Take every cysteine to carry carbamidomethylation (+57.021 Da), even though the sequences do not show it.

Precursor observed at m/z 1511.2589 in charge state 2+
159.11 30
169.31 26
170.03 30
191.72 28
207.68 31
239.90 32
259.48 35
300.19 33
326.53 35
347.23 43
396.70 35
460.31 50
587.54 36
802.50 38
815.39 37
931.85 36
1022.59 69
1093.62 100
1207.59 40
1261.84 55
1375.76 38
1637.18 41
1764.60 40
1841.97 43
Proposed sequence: SVLATTDASGNYSFDNSVVAGYTQILSLK
Confidence in the match: 0.90
Modified residues: none; Formula: C133H209N33O47; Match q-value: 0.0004; Protein: Chitinase ChiA (chiA, A5FB63); Location: 865-893; Species: Flavobacterium johnsoniae
Peak annotations:
y3 347.23
y4 460.31
y7 802.50
y9 1022.59
y10 1093.62
y17 1841.97
b3 300.19
a2 159.11

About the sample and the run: The material is from Flavobacterium johnsoniae UW101. Recorded for this sample: strain: UW101; extract: SDS-PAGE gel bands, trypsin digest. The protein sample was treated with trypsin for digestion. Note that the instrument was Orbitrap Fusion Lumos.